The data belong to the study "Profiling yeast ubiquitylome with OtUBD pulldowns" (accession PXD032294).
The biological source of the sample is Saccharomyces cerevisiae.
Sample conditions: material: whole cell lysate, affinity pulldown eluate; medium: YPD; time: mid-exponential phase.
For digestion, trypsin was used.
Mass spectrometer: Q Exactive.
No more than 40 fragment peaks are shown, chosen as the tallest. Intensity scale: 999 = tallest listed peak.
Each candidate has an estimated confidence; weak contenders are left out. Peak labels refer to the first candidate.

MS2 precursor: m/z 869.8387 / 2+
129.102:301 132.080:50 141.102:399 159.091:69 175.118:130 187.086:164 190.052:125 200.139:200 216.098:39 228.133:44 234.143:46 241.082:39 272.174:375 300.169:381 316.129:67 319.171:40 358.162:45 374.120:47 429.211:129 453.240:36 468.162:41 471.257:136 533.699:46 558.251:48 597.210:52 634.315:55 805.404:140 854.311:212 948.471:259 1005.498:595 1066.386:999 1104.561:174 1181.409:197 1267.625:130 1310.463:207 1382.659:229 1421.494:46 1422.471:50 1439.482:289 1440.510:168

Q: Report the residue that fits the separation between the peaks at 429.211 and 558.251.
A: They sit 129.040 apart, and that matches glutamate (E) (residue mass 129.043).

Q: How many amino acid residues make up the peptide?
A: Number of residues: 14.

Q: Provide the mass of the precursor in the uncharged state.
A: Result 1737.663 Da; calc: (m/z − 1.00728) × 2.

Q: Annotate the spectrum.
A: 175.118 (y1 +R) | 319.171 (y3 +SG) | 468.162 (y4 +C[Methylthio]) | 597.210 (y5 +E) | 854.311 (y7 +QE) | 1066.386 (y9 +PD) | 533.699 (y9²⁺) | 1181.409 (y10 +D) | 1310.463 (y11 +E) | 1439.482 (y12 +E) | 300.169 (b2 +LW) | 429.211 (b3 +E) | 558.251 (b4 +E) | 1421.494 (y12-H2O) | 1422.471 (y12-NH3) | 272.174 (a2) | 316.129 (int WE) | 374.120 (int EED) | 159.091 (Imm-W)

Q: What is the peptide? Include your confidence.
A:
* LWEEDPDQEEC[Methylthio]SGR, firm, 99%

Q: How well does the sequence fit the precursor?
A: Against the calculated m/z of 869.8378, the error is +1.0 ppm.

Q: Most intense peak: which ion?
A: The ion at m/z 1066.386 is y9, corresponding to the last 9 residues (PDQEECSGR), charge 1+.

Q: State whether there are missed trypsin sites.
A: None were missed.